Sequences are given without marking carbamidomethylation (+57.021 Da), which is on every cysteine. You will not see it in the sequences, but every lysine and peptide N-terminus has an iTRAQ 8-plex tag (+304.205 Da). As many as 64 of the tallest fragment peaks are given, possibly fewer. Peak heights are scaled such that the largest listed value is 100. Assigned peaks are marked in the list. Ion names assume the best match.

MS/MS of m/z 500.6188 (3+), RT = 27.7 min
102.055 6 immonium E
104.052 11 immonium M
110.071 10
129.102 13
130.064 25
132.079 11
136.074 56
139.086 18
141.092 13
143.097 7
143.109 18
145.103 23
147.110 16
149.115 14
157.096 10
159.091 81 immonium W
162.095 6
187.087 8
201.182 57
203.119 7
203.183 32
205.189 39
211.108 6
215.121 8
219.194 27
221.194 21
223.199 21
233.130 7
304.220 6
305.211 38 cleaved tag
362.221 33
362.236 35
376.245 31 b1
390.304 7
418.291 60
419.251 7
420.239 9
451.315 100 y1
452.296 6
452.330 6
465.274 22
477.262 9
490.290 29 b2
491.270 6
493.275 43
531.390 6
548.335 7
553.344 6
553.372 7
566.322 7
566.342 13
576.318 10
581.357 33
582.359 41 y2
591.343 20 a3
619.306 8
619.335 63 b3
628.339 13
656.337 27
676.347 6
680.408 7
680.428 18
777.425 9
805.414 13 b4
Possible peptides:
* ANEWLMK 98%
Error: -5.4 ppm
Share of listed intensity explained: 33%
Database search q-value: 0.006
Protein: Myosin heavy chain 14 (MYH14, A0ABI8A7B1)
Position in protein: 559-565
Species: Felis catus

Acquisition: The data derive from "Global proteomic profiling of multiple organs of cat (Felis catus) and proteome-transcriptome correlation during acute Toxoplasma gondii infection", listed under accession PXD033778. The sample was obtained from Felis catus. Sample conditions: time: 7 days post-infection. Enzymatic digestion was performed using trypsin. Instrument used: TripleTOF 5600.